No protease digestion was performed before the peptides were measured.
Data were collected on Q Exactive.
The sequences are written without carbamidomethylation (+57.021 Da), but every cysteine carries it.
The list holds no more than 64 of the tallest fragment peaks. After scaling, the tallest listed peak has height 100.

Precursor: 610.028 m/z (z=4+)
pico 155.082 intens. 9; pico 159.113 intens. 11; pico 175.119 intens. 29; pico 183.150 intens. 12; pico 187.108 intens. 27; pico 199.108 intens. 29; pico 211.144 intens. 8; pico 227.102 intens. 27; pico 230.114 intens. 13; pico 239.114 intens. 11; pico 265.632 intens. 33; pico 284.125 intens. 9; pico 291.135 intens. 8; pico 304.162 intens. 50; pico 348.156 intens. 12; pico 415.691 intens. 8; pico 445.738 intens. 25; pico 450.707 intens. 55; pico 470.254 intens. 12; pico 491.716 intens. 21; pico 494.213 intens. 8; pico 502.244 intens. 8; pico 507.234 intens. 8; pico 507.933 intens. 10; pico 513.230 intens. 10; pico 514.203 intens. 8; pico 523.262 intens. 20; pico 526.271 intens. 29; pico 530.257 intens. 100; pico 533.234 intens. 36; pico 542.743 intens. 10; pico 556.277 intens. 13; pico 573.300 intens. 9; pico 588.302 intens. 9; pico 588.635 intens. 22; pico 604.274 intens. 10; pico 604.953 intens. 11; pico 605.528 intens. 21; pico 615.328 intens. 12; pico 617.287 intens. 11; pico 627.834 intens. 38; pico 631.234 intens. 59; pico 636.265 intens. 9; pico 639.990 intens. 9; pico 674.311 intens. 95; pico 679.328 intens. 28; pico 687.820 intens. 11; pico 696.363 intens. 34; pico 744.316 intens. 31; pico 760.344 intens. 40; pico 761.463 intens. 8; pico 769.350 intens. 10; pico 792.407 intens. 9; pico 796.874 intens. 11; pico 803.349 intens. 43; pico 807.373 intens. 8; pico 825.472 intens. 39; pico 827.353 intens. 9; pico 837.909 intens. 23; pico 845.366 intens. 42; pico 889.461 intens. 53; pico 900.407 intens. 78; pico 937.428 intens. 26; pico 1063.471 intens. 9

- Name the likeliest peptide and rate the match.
  1. DDREDITHTYKYPEGSPEER | 99%

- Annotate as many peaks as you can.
  530.257 -> y4, 674.311 -> y6, 900.407 -> y8, 631.234 -> b5, 450.707 -> y8(2+), 304.162 -> y2, 803.349 -> y7, 845.366 -> b7, 760.344 -> b12-H2O(2+), 533.234 -> b9-H2O(2+), 265.632 -> y4(2+), 744.316 -> b6, 199.108 -> PE-CO internal, 175.119 -> y1, 227.102 -> PE internal, 605.528 -> precursor-H2O(4+), 491.716 -> b8(2+), 556.277 -> TYKY internal, 617.287 -> y5, 687.820 -> b11(2+), 239.114 -> TH internal, 796.874 -> y13(2+), 769.350 -> b12(2+), 1063.471 -> y9, 284.125 -> PEG internal, 827.353 -> b7-H2O

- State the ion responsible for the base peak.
  m/z 530.257, ion y4, the last 4 residues (PEER), charge 1+.

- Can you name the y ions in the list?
  y1, y2, y4, y5, y6, y7, y8, y9 and y13.

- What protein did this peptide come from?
  Protein-glutamine gamma-glutamyltransferase 2 (Tgm2, P21981, Mus musculus), residues 434 to 453.

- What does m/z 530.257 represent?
  The peak at m/z 530.257 is the ion y4, which here means the last 4 residues (PEER), charge 1+.